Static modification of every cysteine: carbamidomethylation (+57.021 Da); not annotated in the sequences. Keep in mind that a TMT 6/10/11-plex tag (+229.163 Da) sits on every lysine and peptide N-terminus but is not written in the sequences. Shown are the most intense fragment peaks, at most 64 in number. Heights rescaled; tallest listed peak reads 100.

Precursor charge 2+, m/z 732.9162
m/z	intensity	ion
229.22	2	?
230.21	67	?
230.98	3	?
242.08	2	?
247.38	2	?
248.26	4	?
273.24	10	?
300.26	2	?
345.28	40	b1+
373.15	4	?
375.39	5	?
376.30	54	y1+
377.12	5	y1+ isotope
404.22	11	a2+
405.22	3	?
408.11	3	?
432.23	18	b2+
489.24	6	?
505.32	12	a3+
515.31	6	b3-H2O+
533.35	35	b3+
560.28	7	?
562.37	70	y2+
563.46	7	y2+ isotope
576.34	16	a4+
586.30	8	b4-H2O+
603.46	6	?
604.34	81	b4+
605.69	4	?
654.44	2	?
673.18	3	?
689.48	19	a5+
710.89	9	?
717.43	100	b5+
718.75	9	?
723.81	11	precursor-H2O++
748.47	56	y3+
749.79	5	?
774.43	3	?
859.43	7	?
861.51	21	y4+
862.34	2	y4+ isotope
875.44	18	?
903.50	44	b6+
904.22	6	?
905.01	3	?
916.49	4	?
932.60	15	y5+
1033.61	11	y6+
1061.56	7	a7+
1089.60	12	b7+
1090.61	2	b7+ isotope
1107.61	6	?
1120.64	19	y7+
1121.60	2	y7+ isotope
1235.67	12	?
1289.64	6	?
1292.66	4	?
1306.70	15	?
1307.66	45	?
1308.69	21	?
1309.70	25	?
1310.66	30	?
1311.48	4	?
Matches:
1. DSTALWWK (0.99)
Chemical formula: C64[13C]8H107N13[15N]2O17
Calculated monoisotopic mass: 1463.8178 Da
Matched intensity: 65%
Bond coverage: 7 of 7
Protein match: Sucrase-isomaltase, intestinal (Mgam, A0A571BF69)
Order taken from the database: none

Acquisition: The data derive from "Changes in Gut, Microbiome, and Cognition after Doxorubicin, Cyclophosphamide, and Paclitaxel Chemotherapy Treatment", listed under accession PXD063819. The sample was taken from Mus musculus. Mice were treated with chemotherapy (doxorubicin, cyclophosphamide and paclitaxel) to relate intestinal inflammation, gut microbiome changes and cognitive changes. Proteins were quantified in one TMT multiplex combining treated and control samples, split into basic-pH super-fractions. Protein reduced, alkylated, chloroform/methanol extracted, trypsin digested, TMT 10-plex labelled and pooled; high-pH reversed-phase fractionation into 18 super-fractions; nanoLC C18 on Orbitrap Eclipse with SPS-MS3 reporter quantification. Enzymatic digestion was performed using trypsin. Mass spectrometer used: Orbitrap Eclipse. Expect fragment mass errors of up to 0.5 m/z.